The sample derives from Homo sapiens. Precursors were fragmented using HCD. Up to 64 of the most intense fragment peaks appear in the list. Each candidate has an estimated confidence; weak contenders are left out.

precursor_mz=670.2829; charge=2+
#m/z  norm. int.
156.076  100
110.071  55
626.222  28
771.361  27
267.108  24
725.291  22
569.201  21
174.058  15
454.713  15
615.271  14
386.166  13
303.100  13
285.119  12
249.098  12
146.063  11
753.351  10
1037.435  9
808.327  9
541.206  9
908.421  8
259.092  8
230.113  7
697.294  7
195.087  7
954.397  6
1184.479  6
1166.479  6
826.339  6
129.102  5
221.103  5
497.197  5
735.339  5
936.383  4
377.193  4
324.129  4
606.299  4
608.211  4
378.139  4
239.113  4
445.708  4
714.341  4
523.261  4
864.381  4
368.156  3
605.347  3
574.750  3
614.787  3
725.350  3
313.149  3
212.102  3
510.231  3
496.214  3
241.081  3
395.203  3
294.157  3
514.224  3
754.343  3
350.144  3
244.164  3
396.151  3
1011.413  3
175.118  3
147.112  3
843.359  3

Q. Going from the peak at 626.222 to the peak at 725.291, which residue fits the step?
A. Gap: 99.069 | Match: valine (V) | Residue mass: 99.068

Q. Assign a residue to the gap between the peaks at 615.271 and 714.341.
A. The step is 99.070; valine (V) has residue mass 99.068 and matches it.

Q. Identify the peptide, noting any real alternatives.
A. [Acetyl]-MEEHGVTQTEH 0.99

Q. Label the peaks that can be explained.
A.
* 110.071 = immonium H
* 146.063 = a1
* 156.076 = y1
* 174.058 = b1
* 195.087 = internal HG
* 212.102 = internal TQ-H2O
* 230.113 = internal TQ
* 241.081 = internal EE-H2O
* 259.092 = internal EE
* 267.108 = y2-H2O
* 285.119 = y2
* 294.157 = internal HGV
* 303.100 = b2
* 324.129 = internal EHG
* 368.156 = y3-H2O
* 378.139 = internal EEH-H2O
* 386.166 = y3
* 395.203 = internal HGVT
* 396.151 = internal EEH
* 445.708 = y8-H2O^2+
* 454.713 = y8^2+
* 496.214 = y4-H2O
* 497.197 = y4-NH3
* 510.231 = y9-H2O^2+
* 514.224 = y4
* 541.206 = a4
* 569.201 = b4
* 574.750 = y10-H2O^2+
* 608.211 = b5-H2O
* 615.271 = y5
* 626.222 = b5
* 697.294 = a6
* 714.341 = y6
* 725.291 = b6
* 753.351 = y7-H2O
* 771.361 = y7
* 808.327 = b7-H2O
* 826.339 = b7
* 908.421 = y8
* 936.383 = b8-H2O
* 954.397 = b8
* 1037.435 = b9-H2O
* 1166.479 = b10-H2O
* 1184.479 = b10

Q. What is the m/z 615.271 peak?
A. The peak at m/z 615.271 is the ion y5, which here means the last 5 residues (TQTEH), charge 1+.

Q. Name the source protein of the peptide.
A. Nuclear respiratory factor 1 (NRF1, Q16656), residues 1 to 11.

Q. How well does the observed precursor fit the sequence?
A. We calculate m/z 670.2828, so the error is +0.2 ppm.

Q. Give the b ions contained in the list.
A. b1, b2, b4, b5, b6, b7, b8 and b10.